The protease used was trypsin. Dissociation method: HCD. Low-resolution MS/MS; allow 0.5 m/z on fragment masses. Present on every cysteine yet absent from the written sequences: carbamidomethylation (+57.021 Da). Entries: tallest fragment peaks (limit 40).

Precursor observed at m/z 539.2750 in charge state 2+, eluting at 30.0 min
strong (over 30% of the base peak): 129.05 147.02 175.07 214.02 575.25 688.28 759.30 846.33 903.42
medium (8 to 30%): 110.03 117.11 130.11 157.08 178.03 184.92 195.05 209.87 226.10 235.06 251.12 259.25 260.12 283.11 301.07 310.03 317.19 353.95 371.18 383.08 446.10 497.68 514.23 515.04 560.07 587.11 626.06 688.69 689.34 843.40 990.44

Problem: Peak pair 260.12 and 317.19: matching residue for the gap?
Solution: The gap comes to 57.07. The residue that fits is glycine (G), residue mass 57.02.

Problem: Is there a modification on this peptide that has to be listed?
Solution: Modifications to report: none.

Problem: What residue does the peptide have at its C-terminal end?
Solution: Lysine [K].

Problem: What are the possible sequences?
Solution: SSGSALEEGIK
Certainty: very strong, 99%

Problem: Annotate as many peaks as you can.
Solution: y2+ = 260.12; y3+ = 317.19; y4+ = 446.10; y5+ = 575.25; y6+ = 688.28; y7+ = 759.30; y8+ = 846.33; y9+ = 903.42; y10+ = 990.44; b2+ = 175.07; y1-H2O+ = 129.05; y7-H2O++ = 371.18; b2-H2O+ = 157.08; b3-H2O+ = 214.02; b4-H2O+ = 301.07; y1+ or a2+ = 147.02

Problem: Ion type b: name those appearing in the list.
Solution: b2.

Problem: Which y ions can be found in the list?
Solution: y2, y3, y4, y5, y6, y7, y8, y9 and y10.